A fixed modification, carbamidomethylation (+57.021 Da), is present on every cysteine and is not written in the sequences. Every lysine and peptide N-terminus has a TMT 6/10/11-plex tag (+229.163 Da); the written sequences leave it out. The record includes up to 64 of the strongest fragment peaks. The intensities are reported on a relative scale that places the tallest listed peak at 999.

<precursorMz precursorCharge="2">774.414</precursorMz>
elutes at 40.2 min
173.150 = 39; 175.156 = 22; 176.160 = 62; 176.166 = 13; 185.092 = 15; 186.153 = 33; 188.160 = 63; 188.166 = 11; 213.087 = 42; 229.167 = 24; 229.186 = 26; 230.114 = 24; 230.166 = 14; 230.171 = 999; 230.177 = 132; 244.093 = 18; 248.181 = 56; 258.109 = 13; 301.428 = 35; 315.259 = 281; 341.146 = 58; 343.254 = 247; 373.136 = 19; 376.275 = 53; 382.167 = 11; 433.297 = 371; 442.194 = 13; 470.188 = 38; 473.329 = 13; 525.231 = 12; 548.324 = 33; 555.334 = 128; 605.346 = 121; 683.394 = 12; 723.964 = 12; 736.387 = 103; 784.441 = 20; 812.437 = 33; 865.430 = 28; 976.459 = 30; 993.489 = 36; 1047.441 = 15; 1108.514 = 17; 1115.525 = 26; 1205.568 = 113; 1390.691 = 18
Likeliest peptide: LPDQEMGDGK (prob. 99%)
Chemical formula: C60[13C]8H112N14[15N]2O22S; Monoisotopic mass: 1546.8067 Da; Explained intensity: 82%; Protein match: Brefeldin A-inhibited guanine nucleotide-exchange protein 2 (Arfgef2, A2A5R2); Protein's organism: Mus musculus; Precursor neutral mass: 1546.813 Da; Order not shown by the fragments: none
Peak identities:
376.28,y1
433.30,y2
548.32,y3
605.35,y4
736.39,y5
865.43,y6
993.49,y7
1108.51,y8
1205.57,y9
343.25,b1
555.33,b3
683.39,b4
812.44,b5
1115.53,b8
976.46,y7-NH3
315.26,a1
784.44,a5
185.09,int(PD-CO)
213.09,int(PD)
230.11,int(QE-CO)
244.09,int(DQ)
258.11,int(QE)
341.15,int(PDQ)
373.14,int(DQE)
470.19,int(PDQE)
230.17,intact tag

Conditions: The origin of the sample is Mus musculus. Recorded for this sample: run type: fraction series; material: hippocampus; time: 12 months of age; extract: RIPA-insoluble fraction (8 M urea, 2% SDS); tmt mix: wild type and N40K transgenic; fraction: 34. Proteolytic enzyme: trypsin. Setup: Q Exactive HF, HCD.